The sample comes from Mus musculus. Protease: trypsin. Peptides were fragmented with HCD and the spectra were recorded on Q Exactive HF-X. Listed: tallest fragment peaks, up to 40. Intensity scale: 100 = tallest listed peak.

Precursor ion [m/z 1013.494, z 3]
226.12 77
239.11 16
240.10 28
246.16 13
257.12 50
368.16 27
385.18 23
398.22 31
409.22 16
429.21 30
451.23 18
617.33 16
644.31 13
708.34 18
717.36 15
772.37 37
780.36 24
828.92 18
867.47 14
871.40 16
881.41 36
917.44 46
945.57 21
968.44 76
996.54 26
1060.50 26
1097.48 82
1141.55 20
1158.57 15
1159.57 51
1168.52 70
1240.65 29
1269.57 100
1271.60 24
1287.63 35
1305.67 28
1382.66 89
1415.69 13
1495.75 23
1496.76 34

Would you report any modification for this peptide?
None.

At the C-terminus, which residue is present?
That is arginine (R).

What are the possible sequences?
{"VAMAEKSVEDVQQQILTAESTNQEYAR": "firm"}

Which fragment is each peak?
1269.57 y11, 1382.66 y12, 1097.48 y9, 968.44 y8, 1168.52 y10, 1159.57 b11, 257.12 internal QQ, 772.37 b14++, 881.41 y7, 1287.63 b12, 1496.76 y13 M+1, 1060.50 b10, 780.36 y6, 1495.75 y13, 385.18 internal QQQ, 1141.55 b11-H2O, 708.34 b13++, 828.92 b15++, 409.22 y3, 717.36 b7, 1415.69 b13, 644.31 b12++, 246.16 y2

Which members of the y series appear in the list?
y2, y3, y6, y7, y8, y9, y10, y11, y12 and y13.

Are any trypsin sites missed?
Total missed: 1 (after K6).

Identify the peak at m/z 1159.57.
For m/z 1159.57, the assignment is b11: the first 11 residues (VAMAEKSVEDV), charge 1+.

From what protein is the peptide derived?
Hyaluronan mediated motility receptor (Hmmr, Q00547), residues 568 to 594.